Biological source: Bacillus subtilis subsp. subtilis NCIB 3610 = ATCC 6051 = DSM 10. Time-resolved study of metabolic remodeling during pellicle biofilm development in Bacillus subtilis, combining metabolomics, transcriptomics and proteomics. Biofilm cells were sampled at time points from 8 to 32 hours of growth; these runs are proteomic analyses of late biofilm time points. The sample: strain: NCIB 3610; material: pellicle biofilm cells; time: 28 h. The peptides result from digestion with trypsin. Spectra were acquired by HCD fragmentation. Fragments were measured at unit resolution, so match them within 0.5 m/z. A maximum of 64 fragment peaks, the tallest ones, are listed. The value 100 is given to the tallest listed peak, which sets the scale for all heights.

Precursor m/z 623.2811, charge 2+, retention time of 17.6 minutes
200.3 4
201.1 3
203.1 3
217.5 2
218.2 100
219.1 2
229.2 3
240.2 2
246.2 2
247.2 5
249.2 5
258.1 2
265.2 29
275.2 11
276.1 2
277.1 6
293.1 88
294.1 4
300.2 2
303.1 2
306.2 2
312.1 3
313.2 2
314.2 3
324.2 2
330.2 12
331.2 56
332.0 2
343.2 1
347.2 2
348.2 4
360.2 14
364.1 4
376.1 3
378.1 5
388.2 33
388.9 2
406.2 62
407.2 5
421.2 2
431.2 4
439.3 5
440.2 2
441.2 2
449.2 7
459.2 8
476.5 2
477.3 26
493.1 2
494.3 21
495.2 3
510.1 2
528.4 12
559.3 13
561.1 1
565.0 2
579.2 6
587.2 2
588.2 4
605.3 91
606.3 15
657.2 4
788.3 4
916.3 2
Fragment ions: b3-H2O (312.1), b3 (330.2), y3 (431.2), y7++ (459.2), y4 (528.4), y5 (657.2)
Suggested sequence: EAEQMEPQQR [90%]
Calculated mass: 1244.5456 Da
Matched intensity: 6%
Cleavages seen: 4 of 9
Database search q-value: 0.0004